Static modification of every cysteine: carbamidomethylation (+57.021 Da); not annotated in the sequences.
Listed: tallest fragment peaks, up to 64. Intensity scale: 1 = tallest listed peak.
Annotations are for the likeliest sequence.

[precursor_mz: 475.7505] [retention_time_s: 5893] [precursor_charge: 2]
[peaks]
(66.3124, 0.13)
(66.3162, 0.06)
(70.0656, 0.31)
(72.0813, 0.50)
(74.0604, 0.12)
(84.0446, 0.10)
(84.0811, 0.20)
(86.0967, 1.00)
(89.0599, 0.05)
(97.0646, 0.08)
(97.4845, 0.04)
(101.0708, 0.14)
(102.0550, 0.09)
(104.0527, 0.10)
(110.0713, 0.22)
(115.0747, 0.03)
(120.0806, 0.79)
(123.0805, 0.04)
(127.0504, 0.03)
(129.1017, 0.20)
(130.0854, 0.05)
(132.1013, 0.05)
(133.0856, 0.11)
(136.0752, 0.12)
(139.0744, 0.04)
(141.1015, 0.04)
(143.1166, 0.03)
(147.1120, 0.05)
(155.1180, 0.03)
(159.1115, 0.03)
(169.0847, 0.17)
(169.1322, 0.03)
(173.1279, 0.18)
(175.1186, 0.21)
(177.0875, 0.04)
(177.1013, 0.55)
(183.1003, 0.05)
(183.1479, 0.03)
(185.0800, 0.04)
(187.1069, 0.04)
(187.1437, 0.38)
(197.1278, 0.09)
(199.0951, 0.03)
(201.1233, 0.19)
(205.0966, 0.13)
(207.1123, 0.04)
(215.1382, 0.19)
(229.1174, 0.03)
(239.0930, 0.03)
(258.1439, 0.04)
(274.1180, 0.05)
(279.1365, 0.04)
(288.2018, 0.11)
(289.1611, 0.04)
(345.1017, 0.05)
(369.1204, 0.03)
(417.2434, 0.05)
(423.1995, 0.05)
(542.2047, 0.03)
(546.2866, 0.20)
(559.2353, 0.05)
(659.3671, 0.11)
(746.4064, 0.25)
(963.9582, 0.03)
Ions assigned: {"84.04": "imm(E-H2O)", "86.10": "imm(L/I)", "102.06": "imm(E)", "120.08": "imm(F)", "173.13": "int SL-CO", "175.12": "y1", "177.10": "a2", "201.12": "int SL", "205.10": "b2", "274.12": "b3-H2O", "288.20": "y2", "417.24": "y3", "546.29": "y4", "659.37": "y5", "746.41": "y6"}
Likeliest peptide: GFSLEELR
How sure: very high
Monoisotopic mass: 949.4869 Da
Matched intensity: 48%
Cleavages seen: 6 of 7
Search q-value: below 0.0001
Protein match: Large ribosomal subunit protein eL13 (Rpl13, P47963)
Protein's organism: Mus musculus

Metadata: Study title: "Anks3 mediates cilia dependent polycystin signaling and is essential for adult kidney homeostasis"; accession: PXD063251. The sample is from Mus musculus. Sample conditions: strain: Pkd1 flox/flox; Pax8rtTA; TetOCre; material: primary kidney cell culture; extract: anti-Anks3 immunoprecipitate, 75 kDa gel band. Digestion enzyme: trypsin. Instrument used: Q Exactive Plus.